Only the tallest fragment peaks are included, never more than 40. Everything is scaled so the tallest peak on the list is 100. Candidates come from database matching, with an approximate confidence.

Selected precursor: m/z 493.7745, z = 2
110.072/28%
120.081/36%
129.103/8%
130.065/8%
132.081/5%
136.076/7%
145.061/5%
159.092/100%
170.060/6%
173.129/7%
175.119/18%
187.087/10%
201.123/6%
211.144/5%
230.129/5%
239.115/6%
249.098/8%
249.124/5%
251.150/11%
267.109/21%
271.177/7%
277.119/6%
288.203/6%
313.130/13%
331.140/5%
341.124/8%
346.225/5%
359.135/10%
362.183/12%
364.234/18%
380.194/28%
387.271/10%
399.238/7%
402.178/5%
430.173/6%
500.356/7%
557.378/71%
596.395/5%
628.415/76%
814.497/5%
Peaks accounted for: y1 +R 175.119 | y2 +L 288.203 | y3 +V 387.271 | y4 +L 500.356 | y5 +G 557.378 | y6 +A 628.415 | y7 +W 814.497 | b3 +N(deam)GW 359.135 | b4 +A 430.173 | y2-NH3 271.177 | y7-NH3++ 399.238 | b3-H2O 341.124 | a2 145.061 | a3 331.140 | a4 402.178 | imm(W) 159.092
Matches:
* N(deam)GWAGLVLR (prob. 98%)
Theoretical neutral mass: 985.5345 Da | Bond coverage: 7 of 8 | Protein match: eIF-2-alpha kinase activator GCN1 (GCN1, P33892) | Organism: Saccharomyces cerevisiae | Observed mass: 985.534 Da | Residues the ladder does not order: N1-G2

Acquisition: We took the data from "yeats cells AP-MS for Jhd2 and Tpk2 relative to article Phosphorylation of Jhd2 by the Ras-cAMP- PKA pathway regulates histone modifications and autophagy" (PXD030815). The sample material stems from Saccharomyces cerevisiae. Sample details: material: affinity-purified protein complexes from cell lysate; medium: YPD rich medium; time: grown to OD600 1.0; extract: anti-FLAG or IgG bead affinity purification, on-bead trypsin digest. Proteolytic enzyme: trypsin. The instrument in this experiment was Q Exactive HF; ions were fragmented by HCD.